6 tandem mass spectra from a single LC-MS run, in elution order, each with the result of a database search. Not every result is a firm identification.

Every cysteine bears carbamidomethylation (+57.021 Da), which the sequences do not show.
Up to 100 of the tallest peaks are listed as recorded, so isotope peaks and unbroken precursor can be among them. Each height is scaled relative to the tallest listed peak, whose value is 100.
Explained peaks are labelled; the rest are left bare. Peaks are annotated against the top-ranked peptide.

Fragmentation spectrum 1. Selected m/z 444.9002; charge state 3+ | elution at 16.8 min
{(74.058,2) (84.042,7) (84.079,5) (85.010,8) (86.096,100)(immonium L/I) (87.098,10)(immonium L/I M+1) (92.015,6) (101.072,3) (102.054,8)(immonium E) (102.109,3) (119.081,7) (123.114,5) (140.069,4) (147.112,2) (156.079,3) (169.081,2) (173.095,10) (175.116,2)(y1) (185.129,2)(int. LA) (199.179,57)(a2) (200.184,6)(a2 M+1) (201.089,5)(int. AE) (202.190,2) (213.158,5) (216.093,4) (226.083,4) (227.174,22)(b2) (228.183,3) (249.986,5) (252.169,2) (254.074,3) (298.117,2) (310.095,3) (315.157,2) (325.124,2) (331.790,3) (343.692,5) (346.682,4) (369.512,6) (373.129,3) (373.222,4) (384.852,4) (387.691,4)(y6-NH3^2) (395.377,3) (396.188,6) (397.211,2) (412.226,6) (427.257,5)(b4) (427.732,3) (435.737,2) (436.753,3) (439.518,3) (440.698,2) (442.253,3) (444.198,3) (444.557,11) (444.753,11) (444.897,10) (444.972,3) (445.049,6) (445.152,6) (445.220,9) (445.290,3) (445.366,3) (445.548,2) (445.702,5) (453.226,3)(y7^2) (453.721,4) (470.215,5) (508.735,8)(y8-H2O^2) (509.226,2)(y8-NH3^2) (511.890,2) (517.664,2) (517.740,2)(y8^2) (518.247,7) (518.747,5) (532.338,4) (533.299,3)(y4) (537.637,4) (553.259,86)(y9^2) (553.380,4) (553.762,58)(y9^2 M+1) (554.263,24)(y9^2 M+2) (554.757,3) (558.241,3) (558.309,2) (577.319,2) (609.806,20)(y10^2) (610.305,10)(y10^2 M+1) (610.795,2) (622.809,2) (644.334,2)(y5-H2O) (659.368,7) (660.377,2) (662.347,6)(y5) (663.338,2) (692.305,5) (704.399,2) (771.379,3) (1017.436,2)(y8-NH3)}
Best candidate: LLAENEETKER at M+1 (confidence 99%)
Formula: C55H94N16O22
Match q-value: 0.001
Precursor neutral mass: 1331.679 Da (M+1 peak)
Stretches of unproven order: N5-E6, T8-E10

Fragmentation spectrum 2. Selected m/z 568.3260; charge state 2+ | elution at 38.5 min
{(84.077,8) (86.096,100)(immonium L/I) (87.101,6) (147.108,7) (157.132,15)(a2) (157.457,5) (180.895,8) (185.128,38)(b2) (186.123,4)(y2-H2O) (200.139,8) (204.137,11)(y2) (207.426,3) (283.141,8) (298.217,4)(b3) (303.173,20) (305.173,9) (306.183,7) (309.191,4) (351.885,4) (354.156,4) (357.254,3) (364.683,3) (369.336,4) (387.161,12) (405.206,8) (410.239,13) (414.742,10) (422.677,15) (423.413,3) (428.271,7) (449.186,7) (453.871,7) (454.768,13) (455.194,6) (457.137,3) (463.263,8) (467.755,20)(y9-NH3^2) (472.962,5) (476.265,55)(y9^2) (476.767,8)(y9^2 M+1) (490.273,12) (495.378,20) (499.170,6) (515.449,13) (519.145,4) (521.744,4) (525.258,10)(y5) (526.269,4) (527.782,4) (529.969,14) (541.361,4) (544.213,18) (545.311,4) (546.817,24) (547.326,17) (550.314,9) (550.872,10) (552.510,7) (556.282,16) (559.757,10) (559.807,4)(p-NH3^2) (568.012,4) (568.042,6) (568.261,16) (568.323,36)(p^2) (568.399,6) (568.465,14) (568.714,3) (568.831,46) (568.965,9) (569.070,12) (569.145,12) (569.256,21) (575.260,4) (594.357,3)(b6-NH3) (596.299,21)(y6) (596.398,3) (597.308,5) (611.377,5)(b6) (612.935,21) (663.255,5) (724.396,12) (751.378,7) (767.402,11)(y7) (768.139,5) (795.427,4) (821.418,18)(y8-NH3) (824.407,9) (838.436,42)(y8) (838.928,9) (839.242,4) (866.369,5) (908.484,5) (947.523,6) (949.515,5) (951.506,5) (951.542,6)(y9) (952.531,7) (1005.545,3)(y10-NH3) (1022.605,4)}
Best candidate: IAIAK[Carbamyl]AGYTGK (confidence 90%)
Formula: C51H86N14O15
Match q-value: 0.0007
Precursor neutral mass: 1134.637 Da
Stretches of unproven order: I1-A2, G7-T9, G10-K11

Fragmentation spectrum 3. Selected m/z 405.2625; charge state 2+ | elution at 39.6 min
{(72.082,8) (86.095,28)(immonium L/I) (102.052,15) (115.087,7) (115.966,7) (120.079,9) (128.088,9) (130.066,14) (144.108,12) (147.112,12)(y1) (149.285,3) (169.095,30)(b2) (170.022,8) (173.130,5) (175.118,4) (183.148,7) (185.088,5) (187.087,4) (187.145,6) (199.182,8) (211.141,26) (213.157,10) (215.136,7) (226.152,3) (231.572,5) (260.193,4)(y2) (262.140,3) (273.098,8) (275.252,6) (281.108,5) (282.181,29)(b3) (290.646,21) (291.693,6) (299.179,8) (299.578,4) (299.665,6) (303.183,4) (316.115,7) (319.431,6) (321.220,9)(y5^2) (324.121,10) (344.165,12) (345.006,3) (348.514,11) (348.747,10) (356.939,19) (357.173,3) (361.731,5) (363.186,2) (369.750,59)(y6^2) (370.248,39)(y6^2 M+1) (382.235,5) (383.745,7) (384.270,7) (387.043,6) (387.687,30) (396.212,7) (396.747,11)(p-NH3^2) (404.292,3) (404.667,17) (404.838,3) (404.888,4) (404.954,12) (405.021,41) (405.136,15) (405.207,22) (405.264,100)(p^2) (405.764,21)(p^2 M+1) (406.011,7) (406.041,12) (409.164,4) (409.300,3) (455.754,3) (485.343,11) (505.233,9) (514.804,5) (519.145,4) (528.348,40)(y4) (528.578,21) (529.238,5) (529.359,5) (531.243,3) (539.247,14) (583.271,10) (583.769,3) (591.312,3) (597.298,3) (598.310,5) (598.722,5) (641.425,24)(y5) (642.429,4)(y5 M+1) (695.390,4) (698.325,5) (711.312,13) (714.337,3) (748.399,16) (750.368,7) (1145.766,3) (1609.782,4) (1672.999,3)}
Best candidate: APLPK[Carbamyl]LK (confidence 85%)
Formula: C38H68N10O9
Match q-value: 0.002
Precursor neutral mass: 808.510 Da
Stretches of unproven order: P4-K5

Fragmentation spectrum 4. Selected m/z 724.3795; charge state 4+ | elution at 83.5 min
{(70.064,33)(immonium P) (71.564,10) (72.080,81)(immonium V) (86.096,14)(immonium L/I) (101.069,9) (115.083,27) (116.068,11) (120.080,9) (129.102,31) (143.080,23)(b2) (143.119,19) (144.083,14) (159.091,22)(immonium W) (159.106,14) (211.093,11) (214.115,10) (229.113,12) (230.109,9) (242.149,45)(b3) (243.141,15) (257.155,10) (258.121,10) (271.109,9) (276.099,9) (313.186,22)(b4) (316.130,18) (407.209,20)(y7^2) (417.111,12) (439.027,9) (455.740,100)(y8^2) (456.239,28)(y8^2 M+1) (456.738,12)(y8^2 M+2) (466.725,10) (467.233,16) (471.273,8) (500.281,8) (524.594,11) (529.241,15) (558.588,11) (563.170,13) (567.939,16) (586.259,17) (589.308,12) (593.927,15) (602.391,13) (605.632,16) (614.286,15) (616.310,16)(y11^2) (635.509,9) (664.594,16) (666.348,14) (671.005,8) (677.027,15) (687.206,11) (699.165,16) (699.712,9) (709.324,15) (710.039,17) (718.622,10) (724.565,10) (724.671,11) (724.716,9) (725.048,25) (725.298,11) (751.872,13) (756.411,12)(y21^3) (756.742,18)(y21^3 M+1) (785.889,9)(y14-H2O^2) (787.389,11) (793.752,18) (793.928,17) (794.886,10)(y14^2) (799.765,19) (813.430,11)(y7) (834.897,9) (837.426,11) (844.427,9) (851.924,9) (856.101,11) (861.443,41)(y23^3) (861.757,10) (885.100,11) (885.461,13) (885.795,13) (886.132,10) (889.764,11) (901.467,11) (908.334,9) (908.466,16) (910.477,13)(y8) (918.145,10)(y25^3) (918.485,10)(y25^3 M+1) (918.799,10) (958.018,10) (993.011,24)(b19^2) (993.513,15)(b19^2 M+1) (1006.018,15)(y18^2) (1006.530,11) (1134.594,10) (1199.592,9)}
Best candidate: AAVAWEAGKPLVIEEVEVAPPQANEVR and a sodium ion in place of a proton (+21.982 Da), position not fixed by the fragments (confidence 40%)
Precursor neutral mass: 2893.489 Da

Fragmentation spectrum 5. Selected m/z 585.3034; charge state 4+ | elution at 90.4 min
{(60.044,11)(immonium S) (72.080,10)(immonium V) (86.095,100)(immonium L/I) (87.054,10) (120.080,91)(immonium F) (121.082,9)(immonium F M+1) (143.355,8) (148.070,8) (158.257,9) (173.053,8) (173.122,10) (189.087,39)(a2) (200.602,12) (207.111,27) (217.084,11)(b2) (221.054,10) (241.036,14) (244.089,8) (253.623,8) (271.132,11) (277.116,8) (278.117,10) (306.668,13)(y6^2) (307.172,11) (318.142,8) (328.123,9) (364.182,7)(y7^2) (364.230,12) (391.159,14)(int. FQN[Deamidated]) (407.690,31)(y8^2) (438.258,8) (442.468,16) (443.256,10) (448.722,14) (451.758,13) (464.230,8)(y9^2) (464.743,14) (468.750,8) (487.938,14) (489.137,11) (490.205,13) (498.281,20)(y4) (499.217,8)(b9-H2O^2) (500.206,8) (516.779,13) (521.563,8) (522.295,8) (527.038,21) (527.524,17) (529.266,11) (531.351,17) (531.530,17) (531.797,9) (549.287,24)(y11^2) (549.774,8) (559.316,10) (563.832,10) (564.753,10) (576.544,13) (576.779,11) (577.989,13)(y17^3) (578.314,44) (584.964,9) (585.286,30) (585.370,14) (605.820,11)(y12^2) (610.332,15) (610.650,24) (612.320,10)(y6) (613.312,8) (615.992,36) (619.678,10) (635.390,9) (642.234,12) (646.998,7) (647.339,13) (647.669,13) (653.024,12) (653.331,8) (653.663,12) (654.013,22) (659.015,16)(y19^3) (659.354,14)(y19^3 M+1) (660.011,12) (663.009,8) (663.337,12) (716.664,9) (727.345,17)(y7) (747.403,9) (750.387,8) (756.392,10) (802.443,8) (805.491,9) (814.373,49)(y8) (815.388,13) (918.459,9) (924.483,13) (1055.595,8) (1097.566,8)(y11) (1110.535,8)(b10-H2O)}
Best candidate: ESFQN[Deamidated]GTLHLIGLLSDGGVHSR (confidence 45%); else ESFQNGTLHLIGLLSDGGVHSR at M+1 (confidence 40%); else ESFQ[Deamidated]NGTLHLIGLLSDGGVHSR (confidence 5%)
Precursor neutral mass: 2337.184 Da

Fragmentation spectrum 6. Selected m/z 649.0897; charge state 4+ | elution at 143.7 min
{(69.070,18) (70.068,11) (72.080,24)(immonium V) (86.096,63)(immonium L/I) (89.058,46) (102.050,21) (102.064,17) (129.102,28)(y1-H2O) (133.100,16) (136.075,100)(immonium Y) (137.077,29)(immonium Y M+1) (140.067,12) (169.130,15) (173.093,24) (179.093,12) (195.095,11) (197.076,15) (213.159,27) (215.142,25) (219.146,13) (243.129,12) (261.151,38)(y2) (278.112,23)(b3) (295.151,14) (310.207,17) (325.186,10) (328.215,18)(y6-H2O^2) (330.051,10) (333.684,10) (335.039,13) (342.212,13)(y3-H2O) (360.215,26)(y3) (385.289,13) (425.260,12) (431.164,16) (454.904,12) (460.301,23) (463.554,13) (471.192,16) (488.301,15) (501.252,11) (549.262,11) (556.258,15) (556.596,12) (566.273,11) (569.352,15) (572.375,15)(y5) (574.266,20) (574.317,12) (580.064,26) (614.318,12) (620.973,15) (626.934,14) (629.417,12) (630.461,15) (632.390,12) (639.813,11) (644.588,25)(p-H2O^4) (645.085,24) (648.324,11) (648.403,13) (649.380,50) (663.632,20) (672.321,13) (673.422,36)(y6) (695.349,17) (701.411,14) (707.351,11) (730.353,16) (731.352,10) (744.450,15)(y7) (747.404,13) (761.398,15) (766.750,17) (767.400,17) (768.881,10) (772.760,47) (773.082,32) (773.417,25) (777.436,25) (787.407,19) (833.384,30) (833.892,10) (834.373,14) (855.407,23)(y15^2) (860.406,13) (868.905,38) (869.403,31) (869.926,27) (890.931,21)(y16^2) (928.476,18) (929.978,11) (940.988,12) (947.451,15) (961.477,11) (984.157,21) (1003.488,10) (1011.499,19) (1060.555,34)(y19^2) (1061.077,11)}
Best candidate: GGYPVLIIAEDIEQEALATLVVNK + a calcium ion in place of two protons (+37.947 Da) (site open) (confidence 40%)
Precursor neutral mass: 2592.330 Da

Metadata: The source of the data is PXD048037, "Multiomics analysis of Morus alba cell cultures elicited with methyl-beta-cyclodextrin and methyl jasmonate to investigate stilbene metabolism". The sample material stems from Morus alba. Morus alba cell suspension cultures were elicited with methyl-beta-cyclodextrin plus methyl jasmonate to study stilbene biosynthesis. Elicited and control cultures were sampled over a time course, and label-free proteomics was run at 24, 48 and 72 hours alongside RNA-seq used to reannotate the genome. Sample details: material: suspension culture cells; extract: total protein, phenol extraction, tryptic digest. The enzyme used for digestion was trypsin. Instrument: 6550 iFunnel Q-TOF LC/MS; fragmentation: CID.